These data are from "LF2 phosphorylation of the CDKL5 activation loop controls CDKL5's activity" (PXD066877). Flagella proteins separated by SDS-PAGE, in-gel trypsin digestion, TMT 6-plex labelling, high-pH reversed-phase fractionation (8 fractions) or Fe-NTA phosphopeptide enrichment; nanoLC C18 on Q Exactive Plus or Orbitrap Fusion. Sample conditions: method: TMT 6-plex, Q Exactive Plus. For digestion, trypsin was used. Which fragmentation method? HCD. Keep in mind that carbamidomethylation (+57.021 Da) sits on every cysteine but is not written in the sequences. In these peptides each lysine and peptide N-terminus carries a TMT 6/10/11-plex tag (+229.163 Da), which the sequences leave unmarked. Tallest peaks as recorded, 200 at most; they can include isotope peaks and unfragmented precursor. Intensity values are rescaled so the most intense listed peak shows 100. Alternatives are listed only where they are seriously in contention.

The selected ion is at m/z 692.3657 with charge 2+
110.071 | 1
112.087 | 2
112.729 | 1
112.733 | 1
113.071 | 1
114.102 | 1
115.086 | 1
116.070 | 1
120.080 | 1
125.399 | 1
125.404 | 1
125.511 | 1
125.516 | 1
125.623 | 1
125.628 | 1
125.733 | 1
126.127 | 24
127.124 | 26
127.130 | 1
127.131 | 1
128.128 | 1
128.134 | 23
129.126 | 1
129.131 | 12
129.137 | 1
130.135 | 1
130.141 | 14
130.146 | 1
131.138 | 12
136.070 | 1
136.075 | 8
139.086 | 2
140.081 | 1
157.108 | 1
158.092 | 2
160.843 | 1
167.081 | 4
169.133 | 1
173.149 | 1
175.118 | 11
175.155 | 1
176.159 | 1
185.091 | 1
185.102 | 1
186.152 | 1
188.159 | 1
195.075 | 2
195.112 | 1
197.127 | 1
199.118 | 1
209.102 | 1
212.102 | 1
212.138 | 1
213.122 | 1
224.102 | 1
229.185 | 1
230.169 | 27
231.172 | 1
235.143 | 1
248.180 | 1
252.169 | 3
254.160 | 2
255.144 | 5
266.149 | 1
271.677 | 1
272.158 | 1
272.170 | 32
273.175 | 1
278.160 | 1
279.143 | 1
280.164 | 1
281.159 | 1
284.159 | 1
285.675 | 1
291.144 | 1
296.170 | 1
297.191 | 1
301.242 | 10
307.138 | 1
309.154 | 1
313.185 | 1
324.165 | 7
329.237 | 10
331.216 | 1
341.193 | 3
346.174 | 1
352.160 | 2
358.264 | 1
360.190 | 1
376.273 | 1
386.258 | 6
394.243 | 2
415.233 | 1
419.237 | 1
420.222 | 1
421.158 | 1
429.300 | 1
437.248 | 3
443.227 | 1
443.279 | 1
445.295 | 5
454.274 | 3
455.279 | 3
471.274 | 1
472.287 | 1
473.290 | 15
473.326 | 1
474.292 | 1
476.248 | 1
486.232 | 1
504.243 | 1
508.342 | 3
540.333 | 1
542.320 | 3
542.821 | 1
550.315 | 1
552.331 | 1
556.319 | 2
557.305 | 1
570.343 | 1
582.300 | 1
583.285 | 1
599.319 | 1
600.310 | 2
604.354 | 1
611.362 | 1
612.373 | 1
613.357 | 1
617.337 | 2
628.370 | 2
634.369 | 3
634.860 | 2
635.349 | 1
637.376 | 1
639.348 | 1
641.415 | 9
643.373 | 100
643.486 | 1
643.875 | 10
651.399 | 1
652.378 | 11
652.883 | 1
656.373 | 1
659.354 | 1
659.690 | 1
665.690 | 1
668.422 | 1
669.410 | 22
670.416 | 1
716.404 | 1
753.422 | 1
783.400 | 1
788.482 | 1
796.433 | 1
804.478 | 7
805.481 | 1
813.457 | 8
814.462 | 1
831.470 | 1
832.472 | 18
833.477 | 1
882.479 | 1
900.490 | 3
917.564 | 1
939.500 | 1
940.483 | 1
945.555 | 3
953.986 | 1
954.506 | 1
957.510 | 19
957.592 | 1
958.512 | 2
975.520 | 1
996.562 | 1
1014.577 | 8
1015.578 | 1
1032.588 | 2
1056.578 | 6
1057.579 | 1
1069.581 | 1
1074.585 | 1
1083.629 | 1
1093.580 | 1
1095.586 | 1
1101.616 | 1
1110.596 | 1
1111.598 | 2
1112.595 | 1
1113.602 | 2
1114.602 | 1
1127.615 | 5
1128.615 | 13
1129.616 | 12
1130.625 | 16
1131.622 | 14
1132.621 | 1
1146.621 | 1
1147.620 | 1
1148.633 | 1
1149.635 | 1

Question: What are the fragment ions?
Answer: 175.118 y1, 272.170 y2, 329.237 b1, 386.258 b2, 473.290 b3, 570.343 b4, 669.410 b5, 832.472 b6, 945.555 b7, 157.108 y1-H2O, 158.092 y1-NH3, 254.160 y2-H2O, 255.144 y2-NH3, 341.193 y3-H3PO4, 421.158 y3-H2O, 454.274 y4-H3PO4, 617.337 y5-H3PO4, 716.404 y6-H3PO4, 813.457 y7-H3PO4, 900.490 y8-H3PO4, 957.510 y9-H3PO4, 552.331 b4-H2O, 651.399 b5-H2O, 1014.577 b8-H3PO4, 301.242 a1, 358.264 a2, 445.295 a3, 641.415 a5, 804.478 a6, 917.564 a7, 643.373 prec-H3PO4²⁺, 167.081 SP-H2O internal, 169.133 PV-CO internal, 185.091 SP internal, 197.127 PV internal, 266.149 SPV-H2O internal, 284.159 SPV internal, 360.190 PVY internal, 112.087 immonium R-NH3, 136.075 immonium Y, 230.169 tag ion, 126.127 reporter, 127.124 reporter, 127.130 reporter, 127.131 reporter, 128.128 reporter, 128.134 reporter, 129.126 reporter, 129.131 reporter, 129.137 reporter, 130.135 reporter, 130.141 reporter, 130.146 reporter, 131.138 reporter, 231.172 tag ion isotope, 273.175 y2 isotope, 474.292 b3 isotope, 643.875 prec-H3PO4²⁺ isotope, 670.416 b5 isotope, 805.481 a6 isotope, 814.462 y7-H3PO4 isotope, 833.477 b6 isotope, 958.512 y9-H3PO4 isotope, 1015.578 b8-H3PO4 isotope

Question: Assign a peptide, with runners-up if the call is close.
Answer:
#1 VGSPVYLS[Phospho]PR - 99%

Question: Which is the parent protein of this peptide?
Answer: Uncharacterized protein (CHLRE_07g325751v5, A0A2K3DJH0), residues 285 to 294.

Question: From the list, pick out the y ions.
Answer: y1 and y2.

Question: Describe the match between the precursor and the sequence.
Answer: Against the calculated m/z of 692.3654, the error is +0.5 ppm.

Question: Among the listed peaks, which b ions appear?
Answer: b1, b2, b3, b4, b5, b6 and b7.